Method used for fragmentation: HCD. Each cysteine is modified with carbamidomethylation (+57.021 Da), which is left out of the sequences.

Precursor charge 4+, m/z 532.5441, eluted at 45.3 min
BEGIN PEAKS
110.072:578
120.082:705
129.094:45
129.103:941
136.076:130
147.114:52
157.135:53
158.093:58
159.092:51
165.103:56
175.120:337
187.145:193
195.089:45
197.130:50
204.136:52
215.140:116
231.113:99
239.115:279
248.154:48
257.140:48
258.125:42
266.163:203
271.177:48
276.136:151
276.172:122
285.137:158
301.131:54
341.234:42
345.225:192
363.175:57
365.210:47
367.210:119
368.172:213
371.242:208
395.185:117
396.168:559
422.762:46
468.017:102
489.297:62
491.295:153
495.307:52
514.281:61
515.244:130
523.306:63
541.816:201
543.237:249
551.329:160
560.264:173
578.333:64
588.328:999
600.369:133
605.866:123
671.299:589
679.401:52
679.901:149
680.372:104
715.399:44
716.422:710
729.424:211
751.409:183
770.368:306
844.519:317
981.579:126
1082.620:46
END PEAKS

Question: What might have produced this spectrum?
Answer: [-17.0265]-QFHFQVFKTHKKGWGLR - near certain, 99%

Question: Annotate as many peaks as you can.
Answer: imm. H at 110.07; imm. F at 120.08; y1-NH3 at 158.09; imm. W at 159.09; y1 at 175.12; a2 at 231.11; int TH at 239.12; int FH-CO at 257.14; int HK at 266.16; y2-NH3 at 271.18; int FQ at 276.14; int FK at 276.17; int FH at 285.14; int GWG at 301.13; y3 at 345.23; int KTH at 367.21; a3 at 368.17; b3 at 396.17; y7++ at 422.76; y15++++ at 468.02; y8++ at 491.30; int KTHK at 495.31; y4-NH3 at 514.28; a4 at 515.24; y9++ at 541.82; b4 at 543.24; int FHFQ at 560.26; y5 at 588.33; y10++ at 605.87; b5 at 671.30; y11++ at 679.40; y6 at 716.42; b6 at 770.37; y7 at 844.52; y8 at 981.58; y9 at 1082.62